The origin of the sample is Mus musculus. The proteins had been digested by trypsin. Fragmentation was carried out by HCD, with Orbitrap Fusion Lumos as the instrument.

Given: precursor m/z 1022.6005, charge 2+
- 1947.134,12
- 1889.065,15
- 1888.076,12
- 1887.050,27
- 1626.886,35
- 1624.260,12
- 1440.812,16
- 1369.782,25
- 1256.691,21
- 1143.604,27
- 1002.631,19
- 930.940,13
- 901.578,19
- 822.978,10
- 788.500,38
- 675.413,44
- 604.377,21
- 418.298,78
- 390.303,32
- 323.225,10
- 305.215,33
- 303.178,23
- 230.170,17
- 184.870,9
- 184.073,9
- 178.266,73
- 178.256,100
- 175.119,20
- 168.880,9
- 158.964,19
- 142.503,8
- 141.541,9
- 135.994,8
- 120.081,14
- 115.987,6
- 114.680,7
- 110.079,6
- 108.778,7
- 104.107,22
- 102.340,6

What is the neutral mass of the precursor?
By the relation M = (m/z − 1.00728) × 2, M is 2043.186 Da.

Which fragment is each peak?
175.119 [y1], 303.178 [y2], 305.215 [cleaved tag], 390.303 [a1], 418.298 [b1], 604.377 [b2], 675.413 [b3], 788.500 [b4], 901.578 [b5], 1002.631 [b6], 1143.604 [y9], 1256.691 [y10], 1369.782 [y11], 1440.812 [y12], 1626.886 [y13]

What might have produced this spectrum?
(+304.21)-LWALLTIQQQLEQR
Confidence: secure, 99%

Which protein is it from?
Inter alpha-trypsin inhibitor, heavy chain 4 (Itih4, A6X935), residues 547 to 560.

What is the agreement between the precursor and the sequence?
Expected m/z 1022.5974; deviation +3.1 ppm.

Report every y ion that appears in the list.
y1, y2, y9, y10, y11, y12 and y13.